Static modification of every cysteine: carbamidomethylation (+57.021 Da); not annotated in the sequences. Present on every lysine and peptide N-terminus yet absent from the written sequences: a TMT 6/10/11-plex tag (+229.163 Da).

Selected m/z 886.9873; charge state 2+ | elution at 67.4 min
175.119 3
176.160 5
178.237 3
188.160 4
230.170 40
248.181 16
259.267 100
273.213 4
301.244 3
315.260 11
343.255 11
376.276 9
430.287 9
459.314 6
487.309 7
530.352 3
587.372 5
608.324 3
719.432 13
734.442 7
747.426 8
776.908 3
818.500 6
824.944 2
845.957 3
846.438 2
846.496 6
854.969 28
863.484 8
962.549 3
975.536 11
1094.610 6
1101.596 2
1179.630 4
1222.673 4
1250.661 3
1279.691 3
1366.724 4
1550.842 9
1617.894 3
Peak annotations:
- whole tag, 230.170
- a1, 315.260
- b1, 343.255
- y1, 376.276
- b2, 430.287
- a3, 459.314
- b3, 487.309
- y3-CH4SO, 530.352
- y4-CH4SO, 587.372
- a5, 719.432
- y5-CH4SO, 734.442
- b5, 747.426
- a6, 818.500
- b6, 846.496
- y6-CH4SO, 863.484
- y7-CH4SO, 962.549
- b7, 975.536
- b9, 1179.630
- a10, 1222.673
- b10, 1250.661
- y10-CH4SO, 1279.691
- y11-CH4SO, 1366.724
Shortlist:
- LSGPYVEFGAM[Oxidation]K (very strong)
PTMs: oxidation on M11
Calculated monoisotopic mass: 1771.9584 Da
Cleavages seen: 9 of 11
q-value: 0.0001
Observed mass: 1771.960 Da
Residues the ladder does not order: P4-Y5, F8-G9

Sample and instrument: Species of origin: Bacillus subtilis PY79. The peptides result from digestion with trypsin. Spectra from Orbitrap Fusion.